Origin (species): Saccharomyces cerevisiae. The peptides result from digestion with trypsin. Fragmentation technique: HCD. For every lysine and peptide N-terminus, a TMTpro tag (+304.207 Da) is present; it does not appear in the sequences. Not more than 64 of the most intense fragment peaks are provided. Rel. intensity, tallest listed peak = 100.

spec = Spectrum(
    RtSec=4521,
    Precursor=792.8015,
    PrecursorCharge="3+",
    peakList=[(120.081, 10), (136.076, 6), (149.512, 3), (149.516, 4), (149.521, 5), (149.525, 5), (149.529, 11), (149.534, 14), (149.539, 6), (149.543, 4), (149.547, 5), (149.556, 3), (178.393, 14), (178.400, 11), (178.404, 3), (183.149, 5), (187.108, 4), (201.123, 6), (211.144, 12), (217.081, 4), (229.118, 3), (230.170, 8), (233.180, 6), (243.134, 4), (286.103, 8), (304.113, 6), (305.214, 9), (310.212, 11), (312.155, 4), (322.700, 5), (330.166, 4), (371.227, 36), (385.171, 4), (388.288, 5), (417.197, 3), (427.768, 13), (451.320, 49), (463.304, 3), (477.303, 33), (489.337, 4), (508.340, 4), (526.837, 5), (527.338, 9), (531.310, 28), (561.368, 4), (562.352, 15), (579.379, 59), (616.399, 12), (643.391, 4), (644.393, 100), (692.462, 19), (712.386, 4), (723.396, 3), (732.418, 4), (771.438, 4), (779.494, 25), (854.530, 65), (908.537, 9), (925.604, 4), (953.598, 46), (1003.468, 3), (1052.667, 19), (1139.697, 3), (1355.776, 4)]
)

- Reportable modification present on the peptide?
  No reportable modification.

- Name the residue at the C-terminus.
  K, that is, lysine.

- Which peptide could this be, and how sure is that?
    PEIPLVVSTDLESIQK (0.99)

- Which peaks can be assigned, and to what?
  451.320: y1 | 579.379: y2 | 692.462: y3 | 779.494: y4 | 908.537: y5 | 531.310: b2 | 644.393: b3 | 854.530: b5 | 953.598: b6 | 1052.667: b7 | 1139.697: b8 | 1355.776: b10 | 561.368: y2-H2O | 562.352: y2-NH3 | 616.399: a3 | 925.604: a6 | 183.149: int(IP-CO) | 187.108: int(VS) | 201.123: int(SI) | 211.144: int(IP) | 217.081: int(TD) | 229.118: int(DL) | 243.134: int(EI) | 286.103: int(STD-H2O) | 304.113: int(STD) | 310.212: int(PLV) | 312.155: int(TDL-H2O) | 330.166: int(TDL) | 417.197: int(STDL) | 305.214: tag ion

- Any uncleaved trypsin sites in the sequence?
  No site was missed.